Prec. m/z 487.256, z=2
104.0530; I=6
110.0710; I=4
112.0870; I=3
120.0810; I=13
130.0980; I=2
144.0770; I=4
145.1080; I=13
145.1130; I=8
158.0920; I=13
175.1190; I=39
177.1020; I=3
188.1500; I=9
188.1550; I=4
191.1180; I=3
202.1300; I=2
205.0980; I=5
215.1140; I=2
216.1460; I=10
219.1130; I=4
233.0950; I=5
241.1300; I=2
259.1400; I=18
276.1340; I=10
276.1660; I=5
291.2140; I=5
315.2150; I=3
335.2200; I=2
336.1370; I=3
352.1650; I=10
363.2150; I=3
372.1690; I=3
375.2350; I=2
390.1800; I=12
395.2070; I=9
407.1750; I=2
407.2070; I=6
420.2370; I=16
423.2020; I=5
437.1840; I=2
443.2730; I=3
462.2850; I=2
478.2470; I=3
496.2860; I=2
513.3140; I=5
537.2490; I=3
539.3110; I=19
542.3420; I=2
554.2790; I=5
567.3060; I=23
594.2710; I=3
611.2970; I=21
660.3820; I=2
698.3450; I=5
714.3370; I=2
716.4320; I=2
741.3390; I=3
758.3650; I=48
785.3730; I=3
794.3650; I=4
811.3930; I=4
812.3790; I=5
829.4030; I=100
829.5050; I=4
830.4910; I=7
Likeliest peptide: (itraq4)-AFGFMTR (very strong)
Modified residues: an iTRAQ 4-plex tag on the N-terminus
Formula: C42[13C]3H68N11[15N]O10S
Calculated monoisotopic mass: 972.4973 Da
Backbone bonds with an ion: 6 of 6
Protein: Pterin-4-alpha-carbinolamine dehydratase (Pcbd1, P61458)
Position in protein: 46-52
Species: Mus musculus
Measured neutral mass: 972.497 Da
Marked peaks:
y(6) 758.3650
y(1) 175.1190
b(4) 567.3060
y(5) 611.2970
a(4) 539.3110
y(2)-NH3 259.1400
b(3) 420.2370
tag ion 145.1080
y(1)-NH3 158.0920
imm F 120.0810
y(3)-NH3 390.1800
FGF internal 352.1650
b(1) 216.1460
a(1) 188.1500
imm M 104.0530
y(3) 407.2070
FG internal 205.0980
y(2) 276.1660
MT internal 233.0950
y(4) 554.2790
b(5) 698.3450
y(6)-NH3 741.3390
imm R-NH3 112.0870
precursor-H2O^2+ 478.2470
b(2) 363.2150
y(5)-NH3 594.2710
FG-CO internal 177.1020
y(4)-NH3 537.2490
GFM internal 336.1370
a(2) 335.2200
GFMT internal 437.1840

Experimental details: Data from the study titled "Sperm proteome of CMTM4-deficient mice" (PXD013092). The sample analysed here came from Mus musculus. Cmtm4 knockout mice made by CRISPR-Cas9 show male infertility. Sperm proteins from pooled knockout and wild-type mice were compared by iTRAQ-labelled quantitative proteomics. Experimental condition: material: sperm; itraq mix: Cmtm4 knockout and wild type. Cleavage enzyme: trypsin. Note that the instrument was Q Exactive.